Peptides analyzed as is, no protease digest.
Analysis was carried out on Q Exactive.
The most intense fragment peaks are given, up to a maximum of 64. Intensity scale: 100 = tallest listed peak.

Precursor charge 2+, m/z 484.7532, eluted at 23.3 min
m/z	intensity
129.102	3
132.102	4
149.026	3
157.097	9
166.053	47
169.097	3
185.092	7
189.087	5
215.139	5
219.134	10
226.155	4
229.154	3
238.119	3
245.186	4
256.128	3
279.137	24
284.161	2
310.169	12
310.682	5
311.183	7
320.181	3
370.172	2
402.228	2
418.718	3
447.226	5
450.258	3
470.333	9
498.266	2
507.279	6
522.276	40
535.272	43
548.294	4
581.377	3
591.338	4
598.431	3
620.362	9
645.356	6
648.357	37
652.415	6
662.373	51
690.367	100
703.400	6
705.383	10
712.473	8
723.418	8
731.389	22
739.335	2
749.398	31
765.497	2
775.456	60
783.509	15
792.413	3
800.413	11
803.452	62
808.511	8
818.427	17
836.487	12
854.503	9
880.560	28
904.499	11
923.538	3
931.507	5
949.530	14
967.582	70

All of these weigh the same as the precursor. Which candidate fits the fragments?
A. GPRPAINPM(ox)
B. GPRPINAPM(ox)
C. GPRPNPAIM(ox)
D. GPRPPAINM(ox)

Choice C (GPRPNPAIM(ox)). Count of matched b and y ions: 4 for A, 4 for B, 9 for C and 4 for D.

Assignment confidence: 99%
Ions assigned:
y1: 166.053
y2-CH4SO: 215.139
y2: 279.137
b6++: 310.169
b3: 311.183
b8++: 402.228
y4: 447.226
b5: 522.276
a7: 662.373
b7: 690.367
a8: 775.456
b8: 803.452
Likely interfering peptide: SPANKPKIL, charge 2, m/z 484.30; its peaks: y1 132.102, b2 185.092, y2 245.186, b3 256.128, b4 370.172, y4 470.333, b5 498.266, y5 598.431, y6 712.473, b7 723.418, y7 783.509, y8 880.560